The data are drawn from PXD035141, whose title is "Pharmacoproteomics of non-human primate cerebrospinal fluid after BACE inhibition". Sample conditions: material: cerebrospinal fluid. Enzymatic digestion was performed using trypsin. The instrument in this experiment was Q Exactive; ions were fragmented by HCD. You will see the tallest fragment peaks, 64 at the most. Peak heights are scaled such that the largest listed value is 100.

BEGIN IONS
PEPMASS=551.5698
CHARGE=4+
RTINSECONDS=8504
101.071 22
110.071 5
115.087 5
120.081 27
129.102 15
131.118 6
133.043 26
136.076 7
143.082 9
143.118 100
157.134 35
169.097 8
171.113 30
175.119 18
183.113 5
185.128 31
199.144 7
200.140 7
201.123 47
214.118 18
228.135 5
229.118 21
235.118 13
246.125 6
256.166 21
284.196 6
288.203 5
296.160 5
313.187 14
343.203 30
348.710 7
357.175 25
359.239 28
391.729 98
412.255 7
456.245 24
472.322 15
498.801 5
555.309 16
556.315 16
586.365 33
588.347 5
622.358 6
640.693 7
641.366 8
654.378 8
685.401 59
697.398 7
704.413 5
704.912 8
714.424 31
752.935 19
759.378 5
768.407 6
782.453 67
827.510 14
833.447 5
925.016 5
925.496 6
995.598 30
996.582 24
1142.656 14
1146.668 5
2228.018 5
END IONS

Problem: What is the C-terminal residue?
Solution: Arginine [R].

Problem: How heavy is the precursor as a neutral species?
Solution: A neutral mass of 2202.250 Da follows from (m/z − 1.00728) × 4.

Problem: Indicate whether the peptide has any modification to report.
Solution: Yes. Modification(s): carbamidomethylation on C7.

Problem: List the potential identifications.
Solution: GLIAALC[+57.0215]PHKFPALQNLALR
Confidence: confident

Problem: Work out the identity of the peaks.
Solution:
a2 143.118
y5 586.365
y6 714.424
b2 171.113
y9 995.598
y3 359.239
Imm-F 120.081
Imm-C(cam) 133.043
Imm-Q 101.071
int(IAA) 256.166
y13(2+) 752.935
y1 175.119
y4 472.322
y10 1142.656
y7 827.510
int(ALQ) 313.187
int(NLAL) 412.255
y17(3+) 640.693
y6-17 697.398
b3 284.196
Imm-H 110.071
y16(2+) 925.016
y2 288.203
y12(2+) 704.413

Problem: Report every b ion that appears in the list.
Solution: b2 and b3.

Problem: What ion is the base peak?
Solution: The peak at m/z 143.118 belongs to a2, i.e. the first 2 residues (GL), charge 1+, minus CO.